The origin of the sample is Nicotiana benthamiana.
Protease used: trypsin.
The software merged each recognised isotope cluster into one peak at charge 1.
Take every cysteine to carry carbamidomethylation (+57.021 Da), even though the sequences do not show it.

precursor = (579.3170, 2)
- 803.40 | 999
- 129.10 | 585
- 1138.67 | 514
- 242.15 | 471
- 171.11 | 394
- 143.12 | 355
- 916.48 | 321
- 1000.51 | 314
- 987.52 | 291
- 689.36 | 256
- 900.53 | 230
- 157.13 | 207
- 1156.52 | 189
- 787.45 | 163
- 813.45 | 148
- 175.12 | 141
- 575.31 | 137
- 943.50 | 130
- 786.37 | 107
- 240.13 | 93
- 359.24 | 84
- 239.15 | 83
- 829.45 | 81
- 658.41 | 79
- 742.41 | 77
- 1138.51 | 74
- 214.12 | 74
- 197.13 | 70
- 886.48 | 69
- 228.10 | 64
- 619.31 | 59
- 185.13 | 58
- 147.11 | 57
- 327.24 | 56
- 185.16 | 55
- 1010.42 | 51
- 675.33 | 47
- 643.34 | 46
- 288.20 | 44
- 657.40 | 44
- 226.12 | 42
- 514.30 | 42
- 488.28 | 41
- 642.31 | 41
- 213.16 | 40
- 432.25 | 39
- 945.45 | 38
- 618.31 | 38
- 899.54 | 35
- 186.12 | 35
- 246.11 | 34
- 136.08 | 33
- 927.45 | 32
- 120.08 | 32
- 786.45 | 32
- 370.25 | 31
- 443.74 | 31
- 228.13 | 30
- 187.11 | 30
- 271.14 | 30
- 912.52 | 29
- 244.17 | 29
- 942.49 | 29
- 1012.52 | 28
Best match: GLAINNSEAIR
How sure: 99%
Mods: none
Formula: C48H84N16O17
Theoretical neutral mass: 1156.6200 Da
Share of listed intensity explained: 48%
Explained peaks:
175.12	y1
288.20	y2
359.24	y3
488.28	y4
575.31	y5
689.36	y6
803.40	y7
916.48	y8
987.52	y9
171.11	b2
242.15	b3
786.37	y7-NH3
143.12	a2
157.13	LA-CO internal
185.13	LA internal
228.13	IN internal